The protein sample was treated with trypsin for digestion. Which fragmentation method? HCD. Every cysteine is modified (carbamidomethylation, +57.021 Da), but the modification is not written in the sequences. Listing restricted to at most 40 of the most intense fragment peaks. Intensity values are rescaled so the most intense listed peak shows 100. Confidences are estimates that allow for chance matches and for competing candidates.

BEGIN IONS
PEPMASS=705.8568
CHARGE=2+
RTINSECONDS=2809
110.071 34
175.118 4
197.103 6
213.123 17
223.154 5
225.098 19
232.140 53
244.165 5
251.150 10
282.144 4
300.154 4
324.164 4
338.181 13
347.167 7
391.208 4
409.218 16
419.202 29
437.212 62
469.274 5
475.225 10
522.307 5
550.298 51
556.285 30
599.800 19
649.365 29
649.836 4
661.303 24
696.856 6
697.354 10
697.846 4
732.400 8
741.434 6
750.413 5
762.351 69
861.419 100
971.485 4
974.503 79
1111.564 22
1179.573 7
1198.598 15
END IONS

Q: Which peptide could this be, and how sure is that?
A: [Acetyl]-AVSHLVTWQDGR [almost certain, 99%]

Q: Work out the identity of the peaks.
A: 861.419 (y7) | 974.503 (y8) | 762.351 (y6) | 437.212 (b4) | 232.140 (y2) | 550.298 (b5) | 110.071 (imm H) | 556.285 (y9 2+) | 419.202 (b4-H2O) | 649.365 (b6) | 661.303 (y5) | 1111.564 (y9) | 599.800 (y10 2+) | 225.098 (int. SH) | 213.123 (b2) | 409.218 (a4) | 1198.598 (y10) | 338.181 (int. SHL) | 251.150 (int. HL) | 475.225 (y4) | 697.354 (p-H2O 2+ 13C) | 732.400 (b7-H2O) | 347.167 (y3) | 1179.573 (b10) | 696.856 (p-H2O 2+) | 197.103 (int. SH-CO) | 223.154 (int. HL-CO) | 750.413 (b7) | 300.154 (b3) | 324.164 (int. VSH) | 175.118 (y1) | 282.144 (b3-H2O)

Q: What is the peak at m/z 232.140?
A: At m/z 232.140: y2, corresponding to the last 2 residues (GR), charge 1+.

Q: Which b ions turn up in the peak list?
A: b2, b3, b4, b5, b6, b7 and b10.